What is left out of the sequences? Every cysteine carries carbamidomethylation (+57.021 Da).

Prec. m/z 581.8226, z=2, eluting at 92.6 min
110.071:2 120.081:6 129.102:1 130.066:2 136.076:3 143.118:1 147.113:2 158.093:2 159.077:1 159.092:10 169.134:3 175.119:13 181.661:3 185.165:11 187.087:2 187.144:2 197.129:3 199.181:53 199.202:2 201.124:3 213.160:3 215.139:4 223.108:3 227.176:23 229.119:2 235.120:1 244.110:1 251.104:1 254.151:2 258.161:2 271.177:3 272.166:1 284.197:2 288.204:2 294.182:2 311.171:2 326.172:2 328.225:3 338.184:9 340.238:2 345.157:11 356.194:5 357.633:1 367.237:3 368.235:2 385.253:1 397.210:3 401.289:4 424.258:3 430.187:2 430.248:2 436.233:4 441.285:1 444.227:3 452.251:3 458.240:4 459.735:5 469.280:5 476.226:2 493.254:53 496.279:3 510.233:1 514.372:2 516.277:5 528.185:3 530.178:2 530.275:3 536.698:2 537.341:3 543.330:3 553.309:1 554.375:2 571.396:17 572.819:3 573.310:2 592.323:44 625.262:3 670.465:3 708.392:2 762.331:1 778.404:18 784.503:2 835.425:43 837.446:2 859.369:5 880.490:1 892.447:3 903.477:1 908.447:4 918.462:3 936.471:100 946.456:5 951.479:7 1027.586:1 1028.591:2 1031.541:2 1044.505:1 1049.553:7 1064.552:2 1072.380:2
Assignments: 936.471 y9, 199.181 a2, 493.254 y5, 592.323 y6, 835.425 y8, 227.176 b2, 778.404 y7, 175.119 y1, 345.157 int TGW, 159.092 immonium W, 1049.553 y10, 120.081 immonium F, 516.277 y10-H2O^2+, 459.735 y9-H2O^2+, 436.233 y4, 458.240 int LTGW, 215.139 int LT, 572.819 prec-H2O^2+, 328.225 b3, 367.237 b4-H2O, 918.462 y9-H2O, 444.227 int TGWV, 197.129 int LT-H2O, 187.144 int LT-CO, 158.093 y1-NH3, 573.310 prec-NH3^2+, 476.226 y5-NH3, 1031.541 y10-H2O, 244.110 int GW, 159.077 int TG
Best candidate: LLTGWVGGGFR
Confidence: very high
Share of listed intensity explained: 69% | From protein: Possible epoxide hydrolase EphF (Epoxide hydratase) (Arene-oxide hydratase) (ephF, P96811) | Residues: 177-187 | Taxon: Mycobacterium tuberculosis | Measured neutral mass: 1161.631 Da | Order not fixed by the main ion series: G8-F10

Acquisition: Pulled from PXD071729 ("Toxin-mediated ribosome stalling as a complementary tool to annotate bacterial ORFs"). Source species: Mycobacterium tuberculosis H37Rv. Peptides were produced with trypsin as the protease. The experiment used Orbitrap Eclipse as its mass spectrometer.